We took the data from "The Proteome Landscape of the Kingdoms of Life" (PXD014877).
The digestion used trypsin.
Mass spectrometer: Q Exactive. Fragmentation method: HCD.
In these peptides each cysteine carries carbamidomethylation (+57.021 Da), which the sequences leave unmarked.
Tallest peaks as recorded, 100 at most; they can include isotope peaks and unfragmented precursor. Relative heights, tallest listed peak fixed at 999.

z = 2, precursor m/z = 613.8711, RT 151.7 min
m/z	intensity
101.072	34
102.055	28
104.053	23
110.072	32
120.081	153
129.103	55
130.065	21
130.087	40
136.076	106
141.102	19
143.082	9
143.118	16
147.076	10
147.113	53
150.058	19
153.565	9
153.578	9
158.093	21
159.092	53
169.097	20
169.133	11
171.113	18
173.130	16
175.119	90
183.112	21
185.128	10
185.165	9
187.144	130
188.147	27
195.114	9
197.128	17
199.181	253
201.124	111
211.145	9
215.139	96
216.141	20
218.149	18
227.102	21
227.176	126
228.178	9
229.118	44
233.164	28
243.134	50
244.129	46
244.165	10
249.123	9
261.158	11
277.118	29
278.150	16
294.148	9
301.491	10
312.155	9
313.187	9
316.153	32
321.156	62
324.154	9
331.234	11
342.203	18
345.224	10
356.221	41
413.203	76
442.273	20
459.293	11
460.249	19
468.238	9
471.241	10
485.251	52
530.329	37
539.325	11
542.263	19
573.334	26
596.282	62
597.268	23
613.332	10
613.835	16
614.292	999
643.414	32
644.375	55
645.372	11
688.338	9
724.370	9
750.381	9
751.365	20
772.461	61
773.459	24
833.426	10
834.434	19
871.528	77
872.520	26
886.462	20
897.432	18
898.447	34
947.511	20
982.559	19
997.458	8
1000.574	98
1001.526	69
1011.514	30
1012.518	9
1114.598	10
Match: LLEVELAQLAK
How sure: near certain
Also possible: -
Modifications: none
Chemical formula: C56H99N13O17
Monoisotopic mass: 1225.7282 Da
Explained intensity: 27%
Bond coverage: 9 of 10
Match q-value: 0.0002
Neutral mass: 1225.728 Da
Residues whose order the peaks leave open: none
Fragment matches:
a2+	199.181
b2+	227.176
y2-NH3+	201.124
y9+	1000.574
y8+	871.528
y7+	772.461
y1-H2O+	129.103
y1+	147.113
b3+	356.221
y1-NH3+	130.087
y5+	530.329
imm. Q	101.072
y6+	643.414
imm. E	102.055
y7+ isotope	773.459
y4-NH3+	442.273
y9-H2O+	982.559
y2+	218.149
int. LEV	342.203
y4+	459.293
y3+	331.234
int. LAQ	313.187
b2+ isotope	228.178